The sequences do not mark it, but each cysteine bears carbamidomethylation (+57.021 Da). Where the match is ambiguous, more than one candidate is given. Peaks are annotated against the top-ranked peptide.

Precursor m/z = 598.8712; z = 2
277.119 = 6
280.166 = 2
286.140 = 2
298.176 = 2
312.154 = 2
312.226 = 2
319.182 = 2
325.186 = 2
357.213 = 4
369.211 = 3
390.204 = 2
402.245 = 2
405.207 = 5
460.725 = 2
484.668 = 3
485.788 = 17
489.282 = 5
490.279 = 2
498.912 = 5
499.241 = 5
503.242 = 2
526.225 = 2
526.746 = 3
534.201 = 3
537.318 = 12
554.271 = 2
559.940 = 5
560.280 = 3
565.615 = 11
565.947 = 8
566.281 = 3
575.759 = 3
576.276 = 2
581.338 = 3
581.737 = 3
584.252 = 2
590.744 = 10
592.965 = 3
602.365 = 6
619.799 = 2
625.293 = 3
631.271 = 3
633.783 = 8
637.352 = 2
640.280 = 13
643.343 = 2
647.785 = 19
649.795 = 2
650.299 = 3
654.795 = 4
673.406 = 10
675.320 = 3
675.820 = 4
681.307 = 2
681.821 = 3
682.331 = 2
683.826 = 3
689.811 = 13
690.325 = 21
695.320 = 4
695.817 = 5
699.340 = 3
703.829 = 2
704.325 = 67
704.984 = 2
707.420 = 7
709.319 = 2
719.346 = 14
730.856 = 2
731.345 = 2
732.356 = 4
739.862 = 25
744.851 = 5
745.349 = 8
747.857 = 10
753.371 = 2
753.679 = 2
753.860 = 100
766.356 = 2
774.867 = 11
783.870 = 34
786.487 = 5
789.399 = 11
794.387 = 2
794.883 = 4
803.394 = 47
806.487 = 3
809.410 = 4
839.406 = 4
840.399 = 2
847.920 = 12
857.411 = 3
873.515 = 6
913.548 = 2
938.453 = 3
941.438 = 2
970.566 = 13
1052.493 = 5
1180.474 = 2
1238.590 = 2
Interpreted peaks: 402.245 (y4), 489.282 (y5), 602.365 (y6), 673.406 (y7), 786.487 (y8), 873.515 (y9), 970.566 (y10), 485.788 (y10 2+)
Plausible peptides:
* LIPSIALSAVGR (probable, 90%)
PTMs: none | Elemental formula: C54H97N15O15 | Precursor error: -0.8 ppm | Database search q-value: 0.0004 | Residues the ladder does not order: A9-R12

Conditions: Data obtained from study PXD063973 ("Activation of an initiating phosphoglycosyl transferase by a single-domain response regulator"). The sample is from Myxococcus xanthus DK 1622. Sample details: strain: DK1622 background; material: cells. Proteins were proteolysed with trypsin. Instrument: Orbitrap Exploris 480, HCD.